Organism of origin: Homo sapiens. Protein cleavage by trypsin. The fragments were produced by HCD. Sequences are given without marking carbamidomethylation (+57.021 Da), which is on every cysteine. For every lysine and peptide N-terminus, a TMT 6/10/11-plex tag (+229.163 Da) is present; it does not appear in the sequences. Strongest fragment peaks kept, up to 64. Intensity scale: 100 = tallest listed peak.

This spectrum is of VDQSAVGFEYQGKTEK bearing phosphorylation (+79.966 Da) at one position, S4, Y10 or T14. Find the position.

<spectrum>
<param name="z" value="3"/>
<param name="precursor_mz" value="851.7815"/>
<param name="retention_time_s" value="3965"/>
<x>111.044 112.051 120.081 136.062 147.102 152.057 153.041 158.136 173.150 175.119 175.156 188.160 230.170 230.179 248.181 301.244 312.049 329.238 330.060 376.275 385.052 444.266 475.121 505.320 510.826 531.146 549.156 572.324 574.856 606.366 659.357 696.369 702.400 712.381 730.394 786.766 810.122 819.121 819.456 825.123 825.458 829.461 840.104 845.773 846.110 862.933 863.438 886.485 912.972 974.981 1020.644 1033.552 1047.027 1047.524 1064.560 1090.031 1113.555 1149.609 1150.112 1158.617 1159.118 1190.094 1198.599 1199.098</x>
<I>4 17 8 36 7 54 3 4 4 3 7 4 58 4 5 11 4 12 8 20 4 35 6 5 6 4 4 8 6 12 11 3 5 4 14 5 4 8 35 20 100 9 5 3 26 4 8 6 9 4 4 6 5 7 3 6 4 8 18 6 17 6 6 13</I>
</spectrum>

It is Y10, and not T14, that fits y5^2+ at 510.826, y6^2+ at 574.856 and y3 at 606.366. ion(s): b4 at 659.357, b5 at 730.394 and b6 at 829.461 | fits: Y10 | does not fit: S4. The modified site is Y10, giving VDQSAVGFEY[Phospho]QGKTEK.

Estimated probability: 99%
Explained peaks: 230.170: whole tag, 444.266: b2, 846.110: p-NH3^3+, 376.275: y1, 730.394: b5, 606.366: y3, 329.238: b1, 659.357: b4, 301.244: a1, 829.461: b6, 819.121: p-H3PO4^3+, 863.438: y10^2+ 13C, 120.081: Imm-F, 572.324: b3, 1047.524: y14-NH3^2+ 13C, 510.826: y5^2+, 574.856: y6^2+, 1033.552: b8, 886.485: b7, 505.320: y2, 702.400: a5, 1047.027: y14-NH3^2+, 862.933: y10^2+, 1020.644: y5, 712.381: b5-H2O, 845.773: p-H2O^3+, 696.369: y7^2+